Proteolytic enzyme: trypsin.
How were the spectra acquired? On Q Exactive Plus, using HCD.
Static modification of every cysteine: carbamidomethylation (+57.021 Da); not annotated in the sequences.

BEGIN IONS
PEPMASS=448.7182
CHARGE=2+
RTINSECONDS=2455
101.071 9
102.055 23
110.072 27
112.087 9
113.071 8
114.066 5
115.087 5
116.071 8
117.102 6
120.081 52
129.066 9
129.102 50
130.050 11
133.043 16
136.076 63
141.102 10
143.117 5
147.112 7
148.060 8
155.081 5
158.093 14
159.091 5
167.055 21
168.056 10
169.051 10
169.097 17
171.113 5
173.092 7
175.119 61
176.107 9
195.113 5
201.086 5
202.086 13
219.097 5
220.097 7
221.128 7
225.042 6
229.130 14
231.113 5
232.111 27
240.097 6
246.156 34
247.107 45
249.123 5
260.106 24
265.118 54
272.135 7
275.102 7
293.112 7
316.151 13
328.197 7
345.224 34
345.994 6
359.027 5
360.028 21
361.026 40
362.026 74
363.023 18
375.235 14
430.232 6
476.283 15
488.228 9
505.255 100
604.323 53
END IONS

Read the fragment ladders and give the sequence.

The precursor is at m/z 448.7182, its charge is 2+, and its neutral mass is 895.422 Da.

y ladder, read from the C-terminal end, beginning with water plus a proton (19.018):
y1 175.119: +156.101 = R
y2 246.156: +71.037 = A
y3 345.224: +99.068 = V
y4 505.255: +160.031 = C(+57.02)
y5 604.323: +99.068 = V
End of the y ladder to MH+: 292.11 = tentatively E + Y, order unknown

Sequence with mass gaps: [292.11 Da]VCVAR.

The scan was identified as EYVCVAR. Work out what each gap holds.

EY accounts for the 292.11 gap (calc. 292.106).
Whole peptide: calculated 895.422 Da, measured 895.422.

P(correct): 99%
Peak labels: 102.06 [a1], 112.09 [imm R-NH3], 133.04 [imm C(cam)], 136.08 [imm Y], 143.12 [int(VA-CO)], 158.09 [y1-NH3], 171.11 [int(VA)], 175.12 [y1], 229.13 [y2-NH3], 232.11 [int(VC-CO)], 246.16 [y2], 260.11 [int(VC)], 265.12 [a2], 275.10 [b2-H2O], 293.11 [b2], 328.20 [y3-NH3], 345.22 [y3], 488.23 [y4-NH3], 505.26 [y4], 604.32 [y5]